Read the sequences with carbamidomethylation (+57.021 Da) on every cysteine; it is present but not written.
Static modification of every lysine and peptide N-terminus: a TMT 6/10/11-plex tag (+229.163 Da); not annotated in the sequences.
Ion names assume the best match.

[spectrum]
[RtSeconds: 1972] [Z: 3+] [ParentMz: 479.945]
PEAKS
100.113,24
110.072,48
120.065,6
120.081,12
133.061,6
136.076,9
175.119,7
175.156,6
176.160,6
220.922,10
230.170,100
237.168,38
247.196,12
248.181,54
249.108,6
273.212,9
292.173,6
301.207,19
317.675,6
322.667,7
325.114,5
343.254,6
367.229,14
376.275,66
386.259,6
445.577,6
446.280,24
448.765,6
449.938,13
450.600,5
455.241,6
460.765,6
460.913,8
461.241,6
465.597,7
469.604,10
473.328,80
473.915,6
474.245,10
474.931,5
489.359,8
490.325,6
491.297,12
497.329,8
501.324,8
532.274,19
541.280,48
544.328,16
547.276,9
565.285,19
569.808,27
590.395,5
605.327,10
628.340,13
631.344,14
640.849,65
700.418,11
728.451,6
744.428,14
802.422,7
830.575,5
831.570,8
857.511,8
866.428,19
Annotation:
376.28  y1 +K
473.33  y2 +P
237.17  y2++
565.29  b3 +TM(ox)S
866.43  b6 +PFG
547.28  b3-H2O
120.08  immonium F
230.17  cleaved tag
Assignment: TM(ox)SPFGVPK (99%)
Chemical formula: C60[13C]8H110N12[15N]2O17S | Share of listed intensity explained: 33% | Observed mass: 1436.813 Da | Order not fixed by the main ion series: T1-S3, P4-G6

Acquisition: The sample was taken from Oceanidesulfovibrio marinus. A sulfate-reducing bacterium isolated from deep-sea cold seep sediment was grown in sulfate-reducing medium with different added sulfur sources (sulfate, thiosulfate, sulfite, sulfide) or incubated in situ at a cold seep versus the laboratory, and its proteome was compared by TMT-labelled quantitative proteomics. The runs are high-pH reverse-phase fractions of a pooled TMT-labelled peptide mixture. Recorded for this sample: run type: fraction series; strain: CS1; material: cells. Digestion enzyme: trypsin. Recorded with HCD fragmentation (instrument: Q Exactive Plus).